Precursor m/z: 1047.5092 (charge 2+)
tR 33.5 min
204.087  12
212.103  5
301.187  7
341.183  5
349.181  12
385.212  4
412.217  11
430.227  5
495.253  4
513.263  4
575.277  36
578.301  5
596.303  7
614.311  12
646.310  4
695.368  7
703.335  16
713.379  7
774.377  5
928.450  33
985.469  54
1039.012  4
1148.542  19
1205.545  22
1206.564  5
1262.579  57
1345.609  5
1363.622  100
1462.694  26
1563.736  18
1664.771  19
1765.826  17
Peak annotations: 349.181 y3, 575.277 y5, 646.310 y6, 703.335 y7, 774.377 y8, 928.450 y10, 985.469 y11, 1148.542 y12, 1205.545 y13, 1262.579 y14, 1363.622 y15, 1462.694 y16, 1563.736 y17, 1664.771 y18, 1765.826 y19, 430.227 b5, 1345.609 y15-H2O, 212.103 b3-H2O, 412.217 b5-H2O, 513.263 b6-H2O, 614.311 b7-H2O, 713.379 b8-H2O, 1039.012 prec-NH3^2+
Interpretation: ATGVTTTVTGGYGPGAGAPESSR - 99%
Molecular formula: C87H140N26O34 | Theoretical neutral mass: 2093.0025 Da | Matched intensity: 90% | Cleavages seen: 15 of 22 | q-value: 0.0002 | Source protein: Adrenodoxin reductase (FRAAL2849, Q0RLW0) | Location: 246-268 | Taxon: Frankia alni | Neutral mass: 2093.004 Da | Residues whose order the peaks leave open: A1-V4, P14-G15, P19-E20, S21-R23

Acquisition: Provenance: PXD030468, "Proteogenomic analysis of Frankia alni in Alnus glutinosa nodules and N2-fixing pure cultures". The biological source of the sample is Frankia alni. Pellets lysed in LDS buffer with bead-beating, short SDS-PAGE, single-band in-gel reduction, iodoacetamide alkylation and trypsin digestion. NanoLC C18 60 min gradient on a Q Exactive HF, Top20 data-dependent acquisition, spectral counting. Sample details: strain: ACN14a. Proteins were digested with trypsin. Acquired on Q Exactive HF.